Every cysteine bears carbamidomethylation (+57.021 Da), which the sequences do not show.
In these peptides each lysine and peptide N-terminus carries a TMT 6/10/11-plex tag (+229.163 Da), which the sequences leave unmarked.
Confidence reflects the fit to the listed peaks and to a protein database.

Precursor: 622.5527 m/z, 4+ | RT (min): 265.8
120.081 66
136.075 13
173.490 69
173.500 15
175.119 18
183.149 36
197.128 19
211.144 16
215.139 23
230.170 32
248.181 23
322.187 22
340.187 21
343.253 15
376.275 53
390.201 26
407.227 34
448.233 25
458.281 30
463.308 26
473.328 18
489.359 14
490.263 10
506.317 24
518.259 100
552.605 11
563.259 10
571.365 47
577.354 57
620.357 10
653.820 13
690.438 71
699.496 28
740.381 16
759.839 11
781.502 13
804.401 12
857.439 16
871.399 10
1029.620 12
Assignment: CQPLELAGLSFAELQDLCR plus a calcium ion in place of two protons (+37.947 Da), site not determined - 40%; alternatively other - 60%
Fragment annotation: y1 at 175.12, y3 at 448.23, y4 at 563.26, y6 at 804.40, b1 at 390.20, b2 at 518.26, b5 at 857.44, y15-H2O^2+ at 871.40, a2 at 490.26, PLE internal at 340.19, imm(F) at 120.08, intact tag at 230.17

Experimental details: Source organism: Sus scrofa domesticus. Conditions of this sample: strain: Large White; material: myocardial tissue. The peptides come from proteins digested with trypsin. Acquisition details: instrument Orbitrap Fusion, fragmentation HCD.